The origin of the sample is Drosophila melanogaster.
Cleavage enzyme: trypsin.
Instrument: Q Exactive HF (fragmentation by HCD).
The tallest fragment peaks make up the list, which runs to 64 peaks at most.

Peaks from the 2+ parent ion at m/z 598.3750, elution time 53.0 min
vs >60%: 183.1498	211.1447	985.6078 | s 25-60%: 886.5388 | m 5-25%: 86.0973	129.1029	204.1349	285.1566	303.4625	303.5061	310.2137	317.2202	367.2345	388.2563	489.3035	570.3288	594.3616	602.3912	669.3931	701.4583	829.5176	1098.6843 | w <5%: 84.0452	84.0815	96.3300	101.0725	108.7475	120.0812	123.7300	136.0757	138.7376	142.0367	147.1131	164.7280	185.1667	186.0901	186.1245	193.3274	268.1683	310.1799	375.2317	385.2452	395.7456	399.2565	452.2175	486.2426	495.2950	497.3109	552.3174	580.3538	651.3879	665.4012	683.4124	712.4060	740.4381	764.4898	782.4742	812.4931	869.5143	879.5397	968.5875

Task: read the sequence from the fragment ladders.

A precursor at m/z 598.3750 with charge 2+ means a neutral mass of 1194.735 Da.

From the C-terminus, the y series, with water plus one proton (19.018) as its origin:
y1 147.1131: +128.0953 = K
y2 204.1349: +57.0218 = G
y3 317.2202: +113.0853 = L/I
y4 388.2563: +71.0361 = A
y5 489.3035: +101.0472 = T
y6 602.3912: +113.0877 = L/I
y7 701.4583: +99.0671 = V
y8 829.5176: +128.0593 = Q
y9 886.5388: +57.0212 = G
y10 985.6078: +99.0690 = V
y11 1098.6843: +113.0765 = L/I
Last y ion to whole peptide (MH+): 97.06 = P

Take a proton (1.007) as the start and read the b series from the N-terminus:
b2 211.1447: +210.1374 = tentatively L/I + P, order unknown
b3 310.2137: +99.0690 = V
b4 367.2345: +57.0208 = G
b5 495.2950: +128.0605 = Q
b6 594.3616: +99.0666 = V
b ion 879.5397: +285.1781 = residues left unassigned
Gap between the last b ion and the whole peptide (MH+, less water): 298.19 = residues left unassigned

Match: PIVGQVITALGK, calculated mass 1194.734 Da. The ladders do not distinguish L from I.

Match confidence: 99%
Explained peaks:
84.0452  immonium Q-17
84.0815  immonium K-17
86.0973  immonium L/I
101.0725  immonium Q
129.1029  y1-18
147.1131  y1
183.1498  a2
186.0901  internal GQ
186.1245  y2-18
204.1349  y2
211.1447  b2
285.1566  internal VGQ
310.2137  b3
317.2202  y3
367.2345  b4
385.2452  internal VITA
388.2563  y4
489.3035  y5
495.2950  b5
594.3616  b6
602.3912  y6
701.4583  y7
812.4931  y8-17
829.5176  y8
869.5143  y9-17
879.5397  b9
886.5388  y9
968.5875  y10-17
985.6078  y10
1098.6843  y11